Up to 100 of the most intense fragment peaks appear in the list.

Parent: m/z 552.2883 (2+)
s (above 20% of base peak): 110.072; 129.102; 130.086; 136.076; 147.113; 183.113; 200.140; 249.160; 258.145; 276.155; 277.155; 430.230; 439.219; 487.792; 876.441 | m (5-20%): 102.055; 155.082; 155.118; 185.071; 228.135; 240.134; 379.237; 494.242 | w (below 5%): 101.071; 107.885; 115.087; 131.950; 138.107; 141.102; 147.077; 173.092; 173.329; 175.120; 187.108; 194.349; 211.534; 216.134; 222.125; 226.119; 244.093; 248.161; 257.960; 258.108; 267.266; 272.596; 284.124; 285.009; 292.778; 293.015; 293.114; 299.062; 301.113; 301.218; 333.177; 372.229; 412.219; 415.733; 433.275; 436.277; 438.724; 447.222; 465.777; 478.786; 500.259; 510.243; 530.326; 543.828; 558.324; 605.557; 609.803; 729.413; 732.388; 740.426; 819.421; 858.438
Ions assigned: y1 +K = 147.113 | y2 +E = 276.155 | y3 +G = 333.177 | y4 +P = 430.230 | y5 +K = 558.324 | y7 +SS = 732.388 | y8 +S = 819.421 | y9 +G = 876.441 | y9 2+ = 438.724 | b2 +NI = 228.135 | y1-H2O = 129.102 | y1-NH3 = 130.086 | y2-H2O = 258.145 | y4-H2O = 412.219 | y9-H2O = 858.438 | a2 = 200.140 | internal PG = 155.082 | internal SK = 216.134 | internal PGE = 284.124 | imm(E) = 102.055
Peptide call: NIGSSSKPGEK, 99%
Modified residues: none
Elemental formula: C45H78N14O18
Theoretical neutral mass: 1102.5619 Da
Mass error: +0.2 ppm
Explained intensity: 57%
Bond coverage: 8 of 10
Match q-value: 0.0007
From protein: Calpastatin (Cast, P51125)
Organism: Mus musculus
Measured neutral mass: 1102.562 Da
Order taken from the database: N1-I2

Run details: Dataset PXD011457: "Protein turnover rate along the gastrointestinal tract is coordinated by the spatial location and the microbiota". Taxon: Mus musculus. The sample: treatment: germ-free. Digestion was done with trypsin. Ion dissociation was performed by HCD.